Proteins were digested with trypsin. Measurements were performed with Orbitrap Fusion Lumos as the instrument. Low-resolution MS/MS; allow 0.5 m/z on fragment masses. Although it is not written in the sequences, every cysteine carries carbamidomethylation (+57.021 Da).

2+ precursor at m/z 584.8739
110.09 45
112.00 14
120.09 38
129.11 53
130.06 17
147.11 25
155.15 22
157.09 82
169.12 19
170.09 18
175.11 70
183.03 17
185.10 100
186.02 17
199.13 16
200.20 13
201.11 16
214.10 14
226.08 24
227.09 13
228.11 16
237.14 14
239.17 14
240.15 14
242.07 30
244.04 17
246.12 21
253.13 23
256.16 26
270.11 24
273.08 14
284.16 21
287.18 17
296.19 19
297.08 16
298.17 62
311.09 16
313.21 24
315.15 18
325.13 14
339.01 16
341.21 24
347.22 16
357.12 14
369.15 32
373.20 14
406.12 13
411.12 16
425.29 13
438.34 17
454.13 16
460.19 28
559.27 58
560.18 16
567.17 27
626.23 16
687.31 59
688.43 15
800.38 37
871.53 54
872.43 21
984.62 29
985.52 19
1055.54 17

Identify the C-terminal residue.
Arginine, i.e. R.

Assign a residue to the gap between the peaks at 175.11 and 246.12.
Here the gap is 71.01, a match for alanine (A) with its residue mass of 71.04.

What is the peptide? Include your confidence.
IALAIQVITAR [firm, 99%]

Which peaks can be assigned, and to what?
y1: 175.11
y2: 246.12
y3: 347.22
y4: 460.19
y5: 559.27
y6: 687.31
y7: 800.38
y8: 871.53
y9: 984.62
y10: 1055.54
b2: 185.10
b3: 298.17
b4: 369.15
y2-H2O: 228.11
a2: 157.09
a3: 270.11
a4: 341.21
y5 13C: 560.18
y6 13C: 688.43
y8 13C: 872.43
y9 13C: 985.52

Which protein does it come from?
DNA repair protein RecN (recN, P05824), residues 439 to 449.

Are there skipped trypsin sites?
There are none.